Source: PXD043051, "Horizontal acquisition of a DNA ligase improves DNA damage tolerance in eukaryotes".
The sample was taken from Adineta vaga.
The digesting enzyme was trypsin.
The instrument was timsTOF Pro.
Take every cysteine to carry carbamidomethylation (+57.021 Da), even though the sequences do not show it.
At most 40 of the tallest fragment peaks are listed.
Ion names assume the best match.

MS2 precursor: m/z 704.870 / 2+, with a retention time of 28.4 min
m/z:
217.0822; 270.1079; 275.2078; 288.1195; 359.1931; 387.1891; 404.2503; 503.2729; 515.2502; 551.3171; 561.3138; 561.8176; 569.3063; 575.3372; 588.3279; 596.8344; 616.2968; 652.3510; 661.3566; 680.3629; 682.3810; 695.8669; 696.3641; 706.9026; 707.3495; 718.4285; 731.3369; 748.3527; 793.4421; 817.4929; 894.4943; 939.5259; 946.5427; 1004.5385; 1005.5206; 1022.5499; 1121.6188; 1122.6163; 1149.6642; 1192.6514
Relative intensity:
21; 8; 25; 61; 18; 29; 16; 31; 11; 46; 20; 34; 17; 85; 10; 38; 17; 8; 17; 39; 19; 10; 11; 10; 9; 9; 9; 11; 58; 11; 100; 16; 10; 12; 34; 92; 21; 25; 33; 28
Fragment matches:
mz,ion
275.2078,y2
404.2503,y3
551.3171,y4
680.3629,y5
793.4421,y6
894.4943,y7
1022.5499,y8
1121.6188,y9
561.3138,y9²⁺
1192.6514,y10
596.8344,y10²⁺
661.3566,y11²⁺
217.0822,b2
288.1195,b3
387.1891,b4
515.2502,b5
616.2968,b6
1004.5385,y8-H2O
1005.5206,y8-NH3
503.2729,y8-NH3²⁺
588.3279,y10-NH3²⁺
652.3510,y11-H2O²⁺
270.1079,b3-H2O
359.1931,a4
695.8669,prec-H2O²⁺
696.3641,prec-NH3²⁺
1122.6163,y9+i
Call: SEAVQTLEFEKK
Confidence: secure
Calculated monoisotopic mass: 1407.7246 Da
Bonds covered: 10 of 11
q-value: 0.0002
Precursor neutral mass: 1407.725 Da